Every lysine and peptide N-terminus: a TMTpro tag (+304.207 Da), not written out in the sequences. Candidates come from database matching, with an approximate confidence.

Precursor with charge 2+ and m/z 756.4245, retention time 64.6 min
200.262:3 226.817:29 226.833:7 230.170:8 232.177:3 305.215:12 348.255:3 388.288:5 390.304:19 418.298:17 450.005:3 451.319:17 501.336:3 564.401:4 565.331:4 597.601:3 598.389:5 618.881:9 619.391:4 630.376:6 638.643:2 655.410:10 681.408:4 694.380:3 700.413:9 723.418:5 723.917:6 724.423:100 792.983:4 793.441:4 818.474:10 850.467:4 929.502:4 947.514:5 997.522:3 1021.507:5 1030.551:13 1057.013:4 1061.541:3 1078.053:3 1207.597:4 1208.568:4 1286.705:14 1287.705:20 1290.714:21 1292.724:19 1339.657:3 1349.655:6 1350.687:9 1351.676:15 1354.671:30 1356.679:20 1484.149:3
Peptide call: IM[+15.9949]EYGFK
Assignment confidence: 99%
Mods: oxidation on M2
Formula: C58[13C]14H112N10[15N]4O18S
Matched intensity: 45%
Backbone bonds with an ion: 6 of 6
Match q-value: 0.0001
Protein: DNA-directed RNA polymerase subunit beta' (rpoC, Q6MJ10)
Residues: 611-617
Species: Bdellovibrio bacteriovorus
Explained peaks: 305.215 = intact tag | 390.304 = a1 | 418.298 = b1 | 451.319 = y1 | 501.336 = b2-CH4SO | 565.331 = b2 | 598.389 = y2 | 630.376 = b3-CH4SO | 655.410 = y3 | 694.380 = b3 | 724.423 = precursor-CH4SO++ | 793.441 = b4-CH4SO | 818.474 = y4 | 850.467 = b5-CH4SO | 929.502 = y5-H2O | 947.514 = y5 | 1030.551 = y6-CH4SO | 1061.541 = b6

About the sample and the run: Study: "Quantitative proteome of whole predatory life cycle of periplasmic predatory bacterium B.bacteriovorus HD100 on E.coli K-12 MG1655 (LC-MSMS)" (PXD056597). Origin (species): Bdellovibrio bacteriovorus HD100. The sample: strain: HD100 and K-12 MG1655; material: cell pellet; genotype: wild type; medium: Ca/HEPES buffer. Protease for the digest: trypsin. Instrument = Orbitrap Fusion Lumos.